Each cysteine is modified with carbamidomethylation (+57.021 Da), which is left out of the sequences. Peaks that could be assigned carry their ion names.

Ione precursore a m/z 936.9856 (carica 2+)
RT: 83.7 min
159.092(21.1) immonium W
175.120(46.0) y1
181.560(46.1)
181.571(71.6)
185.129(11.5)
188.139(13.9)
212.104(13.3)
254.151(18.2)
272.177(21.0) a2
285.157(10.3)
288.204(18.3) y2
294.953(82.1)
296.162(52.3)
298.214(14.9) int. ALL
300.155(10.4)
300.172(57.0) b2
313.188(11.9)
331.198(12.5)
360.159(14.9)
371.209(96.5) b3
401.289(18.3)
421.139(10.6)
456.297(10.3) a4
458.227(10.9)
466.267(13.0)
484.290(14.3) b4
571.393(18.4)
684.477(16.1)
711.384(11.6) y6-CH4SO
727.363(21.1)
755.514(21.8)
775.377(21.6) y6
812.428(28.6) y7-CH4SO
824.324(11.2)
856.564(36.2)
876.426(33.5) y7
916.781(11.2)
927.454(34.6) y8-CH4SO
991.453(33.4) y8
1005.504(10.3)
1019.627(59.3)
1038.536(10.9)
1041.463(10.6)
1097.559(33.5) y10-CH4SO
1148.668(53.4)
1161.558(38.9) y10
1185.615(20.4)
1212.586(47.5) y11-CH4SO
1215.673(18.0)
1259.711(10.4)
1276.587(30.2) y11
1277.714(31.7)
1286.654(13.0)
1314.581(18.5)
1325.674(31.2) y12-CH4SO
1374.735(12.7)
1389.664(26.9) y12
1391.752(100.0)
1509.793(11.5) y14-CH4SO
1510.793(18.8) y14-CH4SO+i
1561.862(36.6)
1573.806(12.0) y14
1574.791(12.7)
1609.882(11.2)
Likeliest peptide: LWALLDGIDTPENM[Oxidation]IR
Reliability: 99%
Alternative assignments: none
Mods: oxidation on M14
Theoretical neutral mass: 1871.9451 Da
Explained intensity: 42%
Bonds covered: 10 of 15
From protein: Membrane-bound O-acyltransferase GUP1 (GUP1, P53154)
Residues: 380-395
Protein's organism: Saccharomyces cerevisiae
Precursor neutral mass: 1871.957 Da
Order not shown by the fragments: L1-W2, G7-I8, P11-M14

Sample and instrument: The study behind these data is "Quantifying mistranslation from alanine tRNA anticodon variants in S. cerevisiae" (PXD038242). Origin (species): Saccharomyces cerevisiae. The sample: material: cells; medium: medium lacking leucine and uracil. The peptides result from digestion with trypsin. Fragmentation was carried out by HCD, with Orbitrap Eclipse as the instrument.